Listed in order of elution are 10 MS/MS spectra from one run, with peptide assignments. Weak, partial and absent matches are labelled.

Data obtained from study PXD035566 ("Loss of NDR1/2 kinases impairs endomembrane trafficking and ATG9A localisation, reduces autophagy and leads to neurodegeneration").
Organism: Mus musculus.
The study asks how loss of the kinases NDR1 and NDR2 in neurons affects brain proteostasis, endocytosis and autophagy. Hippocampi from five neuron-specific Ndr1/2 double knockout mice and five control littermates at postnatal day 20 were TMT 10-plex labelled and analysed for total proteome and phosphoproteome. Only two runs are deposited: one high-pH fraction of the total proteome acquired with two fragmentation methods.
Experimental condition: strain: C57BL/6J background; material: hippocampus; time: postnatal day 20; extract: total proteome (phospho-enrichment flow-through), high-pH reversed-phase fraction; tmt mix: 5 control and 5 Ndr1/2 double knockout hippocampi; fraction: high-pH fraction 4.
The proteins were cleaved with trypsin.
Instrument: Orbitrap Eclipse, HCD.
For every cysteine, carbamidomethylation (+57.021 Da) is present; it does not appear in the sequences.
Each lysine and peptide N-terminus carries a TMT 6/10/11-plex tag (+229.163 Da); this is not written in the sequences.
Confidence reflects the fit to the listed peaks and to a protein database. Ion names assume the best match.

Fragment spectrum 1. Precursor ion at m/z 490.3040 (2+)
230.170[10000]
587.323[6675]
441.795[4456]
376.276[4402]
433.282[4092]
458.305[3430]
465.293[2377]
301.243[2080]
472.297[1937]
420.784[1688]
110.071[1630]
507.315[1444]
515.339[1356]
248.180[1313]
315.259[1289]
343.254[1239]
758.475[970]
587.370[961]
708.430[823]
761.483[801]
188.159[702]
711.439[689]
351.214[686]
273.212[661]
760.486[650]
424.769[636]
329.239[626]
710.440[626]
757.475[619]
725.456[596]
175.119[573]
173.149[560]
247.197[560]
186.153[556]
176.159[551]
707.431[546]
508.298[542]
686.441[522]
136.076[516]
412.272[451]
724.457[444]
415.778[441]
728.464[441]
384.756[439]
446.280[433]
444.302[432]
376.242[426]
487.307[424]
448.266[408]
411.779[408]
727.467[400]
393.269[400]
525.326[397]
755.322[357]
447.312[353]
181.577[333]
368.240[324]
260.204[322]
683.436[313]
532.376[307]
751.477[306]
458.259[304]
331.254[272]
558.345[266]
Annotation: 175.119 (y1) | 230.170 (tag ion) | 507.315 (y4-H2O) | 508.298 (y4-NH3) | 525.326 (y4) | 708.430 (b5)
Top hit: GAPPRPR (35%); alternatively anything else (65%)
Measured neutral mass: 978.593 Da

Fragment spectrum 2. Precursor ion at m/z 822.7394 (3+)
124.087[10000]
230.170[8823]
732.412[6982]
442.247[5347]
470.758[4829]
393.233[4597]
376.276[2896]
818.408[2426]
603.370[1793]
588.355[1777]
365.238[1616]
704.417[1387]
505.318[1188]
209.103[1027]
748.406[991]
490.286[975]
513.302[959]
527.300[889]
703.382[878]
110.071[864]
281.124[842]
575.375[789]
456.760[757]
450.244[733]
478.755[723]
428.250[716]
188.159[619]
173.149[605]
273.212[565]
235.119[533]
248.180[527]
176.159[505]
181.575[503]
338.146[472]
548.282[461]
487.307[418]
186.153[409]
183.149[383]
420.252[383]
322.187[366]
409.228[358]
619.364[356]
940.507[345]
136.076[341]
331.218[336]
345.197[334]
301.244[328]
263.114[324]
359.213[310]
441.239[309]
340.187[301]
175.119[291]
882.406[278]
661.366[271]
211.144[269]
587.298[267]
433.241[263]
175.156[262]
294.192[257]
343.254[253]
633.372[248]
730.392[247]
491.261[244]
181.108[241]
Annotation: nothing assigned
Top hit: no confident match
Measured neutral mass: 2465.196 Da

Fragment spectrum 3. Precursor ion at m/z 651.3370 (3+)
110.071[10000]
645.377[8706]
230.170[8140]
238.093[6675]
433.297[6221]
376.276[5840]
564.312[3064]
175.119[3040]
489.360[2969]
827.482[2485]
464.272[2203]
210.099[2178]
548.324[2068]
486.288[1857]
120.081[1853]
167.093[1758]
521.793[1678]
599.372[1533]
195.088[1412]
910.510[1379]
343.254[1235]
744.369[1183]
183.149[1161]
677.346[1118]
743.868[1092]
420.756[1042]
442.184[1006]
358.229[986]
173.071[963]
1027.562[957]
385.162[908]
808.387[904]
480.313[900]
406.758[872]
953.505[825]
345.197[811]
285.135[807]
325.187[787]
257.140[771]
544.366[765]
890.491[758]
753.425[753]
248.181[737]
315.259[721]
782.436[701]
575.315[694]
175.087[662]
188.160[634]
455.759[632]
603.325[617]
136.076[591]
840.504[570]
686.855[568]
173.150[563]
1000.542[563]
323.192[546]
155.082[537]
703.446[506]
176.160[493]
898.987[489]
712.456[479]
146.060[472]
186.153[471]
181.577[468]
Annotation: nothing assigned
Top hit: no confident match
Measured neutral mass: 1950.989 Da

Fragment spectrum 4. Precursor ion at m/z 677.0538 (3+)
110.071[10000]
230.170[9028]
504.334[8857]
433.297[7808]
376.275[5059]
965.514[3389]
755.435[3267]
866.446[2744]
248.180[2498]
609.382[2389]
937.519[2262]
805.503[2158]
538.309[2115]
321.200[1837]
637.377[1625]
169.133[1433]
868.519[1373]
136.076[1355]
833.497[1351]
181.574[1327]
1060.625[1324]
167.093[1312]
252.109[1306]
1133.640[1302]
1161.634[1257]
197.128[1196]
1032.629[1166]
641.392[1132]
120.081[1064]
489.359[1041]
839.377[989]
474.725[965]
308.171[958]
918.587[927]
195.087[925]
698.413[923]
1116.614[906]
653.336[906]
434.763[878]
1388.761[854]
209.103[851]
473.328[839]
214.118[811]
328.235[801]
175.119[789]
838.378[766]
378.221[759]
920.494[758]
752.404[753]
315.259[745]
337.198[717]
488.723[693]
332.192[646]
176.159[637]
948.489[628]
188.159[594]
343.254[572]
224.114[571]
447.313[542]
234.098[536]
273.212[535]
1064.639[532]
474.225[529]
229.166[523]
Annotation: 110.071 (immonium H) | 136.076 (immonium Y) | 230.170 (tag ion) | 321.200 (y3(2+)) | 376.275 (y1) | 504.334 (y2) | 641.392 (y3) | 1388.761 (b10)
Top hit: SYTRSSHLARHQK (40%); alternatively anything else (60%)
Measured neutral mass: 2028.140 Da

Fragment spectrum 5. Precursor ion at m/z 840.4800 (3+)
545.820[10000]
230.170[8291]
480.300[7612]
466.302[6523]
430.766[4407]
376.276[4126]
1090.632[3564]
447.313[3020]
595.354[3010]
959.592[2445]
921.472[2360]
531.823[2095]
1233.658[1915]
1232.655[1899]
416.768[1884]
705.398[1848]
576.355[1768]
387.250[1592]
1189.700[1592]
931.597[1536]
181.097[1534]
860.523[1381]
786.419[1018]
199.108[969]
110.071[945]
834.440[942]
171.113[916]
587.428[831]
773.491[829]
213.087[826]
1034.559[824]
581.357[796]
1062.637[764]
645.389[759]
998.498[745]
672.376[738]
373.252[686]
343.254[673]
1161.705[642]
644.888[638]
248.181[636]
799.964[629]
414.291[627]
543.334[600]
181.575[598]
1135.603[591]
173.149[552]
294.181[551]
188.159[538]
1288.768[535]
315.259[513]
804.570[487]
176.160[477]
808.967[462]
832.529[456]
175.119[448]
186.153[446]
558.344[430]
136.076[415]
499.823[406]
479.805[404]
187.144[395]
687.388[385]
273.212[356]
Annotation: nothing assigned
Top hit: unassigned
Measured neutral mass: 2518.418 Da
Part of the spectrum fits: KGESVMVVPTLSEEEAK [z=3] - 376.276 (y1) | 447.313 (y2) | 576.355 (y3) | 705.398 (y4) | 773.491 (b3) | 834.440 (y5) | 860.523 (b4) | 921.472 (y6) | 959.592 (b5) | 1034.559 (y7) | 1090.632 (b6) | 1135.603 (y8) | 1189.700 (b7) | 1232.655 (y9) | 1288.768 (b8)

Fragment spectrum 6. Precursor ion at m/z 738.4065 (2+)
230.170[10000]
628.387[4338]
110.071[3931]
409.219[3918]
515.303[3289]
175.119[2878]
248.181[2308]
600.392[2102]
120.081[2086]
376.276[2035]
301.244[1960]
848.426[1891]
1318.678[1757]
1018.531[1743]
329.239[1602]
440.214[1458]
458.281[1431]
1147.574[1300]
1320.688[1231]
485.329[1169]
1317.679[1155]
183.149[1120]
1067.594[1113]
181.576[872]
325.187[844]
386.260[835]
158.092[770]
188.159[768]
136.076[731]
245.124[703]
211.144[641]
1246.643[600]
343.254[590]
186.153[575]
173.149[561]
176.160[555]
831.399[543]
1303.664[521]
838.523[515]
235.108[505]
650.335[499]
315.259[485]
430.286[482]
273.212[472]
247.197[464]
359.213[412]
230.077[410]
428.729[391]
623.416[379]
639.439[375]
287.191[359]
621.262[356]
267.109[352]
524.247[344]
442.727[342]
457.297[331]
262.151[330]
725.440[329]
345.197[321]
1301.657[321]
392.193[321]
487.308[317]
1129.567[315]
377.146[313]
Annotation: nothing assigned
Top hit: no peptide assigned
Measured neutral mass: 1474.798 Da

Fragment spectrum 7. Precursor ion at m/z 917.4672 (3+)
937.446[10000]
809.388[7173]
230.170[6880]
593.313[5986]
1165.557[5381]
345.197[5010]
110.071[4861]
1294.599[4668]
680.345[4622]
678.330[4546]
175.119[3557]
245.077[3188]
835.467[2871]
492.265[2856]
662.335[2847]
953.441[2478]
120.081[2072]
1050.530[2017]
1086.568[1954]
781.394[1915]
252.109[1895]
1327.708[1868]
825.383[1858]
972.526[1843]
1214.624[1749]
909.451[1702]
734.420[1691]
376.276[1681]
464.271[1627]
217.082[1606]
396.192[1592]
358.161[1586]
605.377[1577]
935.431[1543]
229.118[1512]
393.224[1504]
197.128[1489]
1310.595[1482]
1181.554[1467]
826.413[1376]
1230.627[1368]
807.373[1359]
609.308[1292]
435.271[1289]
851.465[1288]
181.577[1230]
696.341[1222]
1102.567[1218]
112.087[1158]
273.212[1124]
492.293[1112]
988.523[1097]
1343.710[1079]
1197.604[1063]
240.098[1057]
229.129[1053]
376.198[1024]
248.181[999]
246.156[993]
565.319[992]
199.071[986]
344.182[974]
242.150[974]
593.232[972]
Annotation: nothing assigned
Top hit: none found
Measured neutral mass: 2749.380 Da

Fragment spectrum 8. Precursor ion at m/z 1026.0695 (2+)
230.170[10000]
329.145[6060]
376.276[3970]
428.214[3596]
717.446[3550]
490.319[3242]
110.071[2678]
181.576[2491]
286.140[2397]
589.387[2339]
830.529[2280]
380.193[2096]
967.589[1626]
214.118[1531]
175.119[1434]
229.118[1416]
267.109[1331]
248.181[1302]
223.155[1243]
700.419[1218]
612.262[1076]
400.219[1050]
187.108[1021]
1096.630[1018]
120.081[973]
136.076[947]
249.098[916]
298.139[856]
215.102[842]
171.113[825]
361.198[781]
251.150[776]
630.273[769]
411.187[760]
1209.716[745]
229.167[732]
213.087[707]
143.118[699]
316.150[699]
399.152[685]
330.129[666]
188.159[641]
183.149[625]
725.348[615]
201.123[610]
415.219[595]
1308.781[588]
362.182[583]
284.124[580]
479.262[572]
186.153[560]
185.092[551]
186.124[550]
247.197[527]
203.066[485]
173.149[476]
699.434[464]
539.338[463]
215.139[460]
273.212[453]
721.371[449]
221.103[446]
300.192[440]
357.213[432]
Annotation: nothing assigned
Top hit: unknown
Measured neutral mass: 2050.124 Da

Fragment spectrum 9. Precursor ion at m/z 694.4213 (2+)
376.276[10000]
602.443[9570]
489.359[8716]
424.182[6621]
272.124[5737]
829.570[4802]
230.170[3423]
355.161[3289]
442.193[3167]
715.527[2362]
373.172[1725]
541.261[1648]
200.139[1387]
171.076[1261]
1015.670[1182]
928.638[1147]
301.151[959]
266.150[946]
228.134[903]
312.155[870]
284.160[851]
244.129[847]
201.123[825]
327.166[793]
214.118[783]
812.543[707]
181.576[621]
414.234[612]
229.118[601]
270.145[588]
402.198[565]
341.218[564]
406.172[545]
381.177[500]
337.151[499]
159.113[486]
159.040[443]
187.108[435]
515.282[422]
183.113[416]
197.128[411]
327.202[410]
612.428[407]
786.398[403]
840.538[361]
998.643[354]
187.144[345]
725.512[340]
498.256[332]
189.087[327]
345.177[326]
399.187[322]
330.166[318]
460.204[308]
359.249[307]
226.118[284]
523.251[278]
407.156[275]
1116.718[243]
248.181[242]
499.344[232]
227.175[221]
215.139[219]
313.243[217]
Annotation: nothing assigned
Top hit: not identified
Measured neutral mass: 1386.828 Da

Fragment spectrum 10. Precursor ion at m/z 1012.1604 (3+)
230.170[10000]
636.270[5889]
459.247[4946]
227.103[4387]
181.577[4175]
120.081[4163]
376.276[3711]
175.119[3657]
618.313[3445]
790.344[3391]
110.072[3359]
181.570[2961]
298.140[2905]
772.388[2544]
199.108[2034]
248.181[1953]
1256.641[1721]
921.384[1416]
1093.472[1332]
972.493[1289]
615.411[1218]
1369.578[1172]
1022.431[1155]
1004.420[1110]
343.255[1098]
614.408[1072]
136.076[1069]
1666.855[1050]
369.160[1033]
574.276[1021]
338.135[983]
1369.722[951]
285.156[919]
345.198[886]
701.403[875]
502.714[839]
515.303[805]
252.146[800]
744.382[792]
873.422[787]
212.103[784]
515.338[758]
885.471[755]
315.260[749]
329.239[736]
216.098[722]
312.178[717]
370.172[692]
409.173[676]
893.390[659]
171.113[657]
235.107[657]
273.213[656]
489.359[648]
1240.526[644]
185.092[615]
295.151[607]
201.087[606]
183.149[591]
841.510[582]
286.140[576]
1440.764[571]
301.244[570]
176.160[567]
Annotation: nothing assigned
Top hit: no reliable match
Measured neutral mass: 3033.459 Da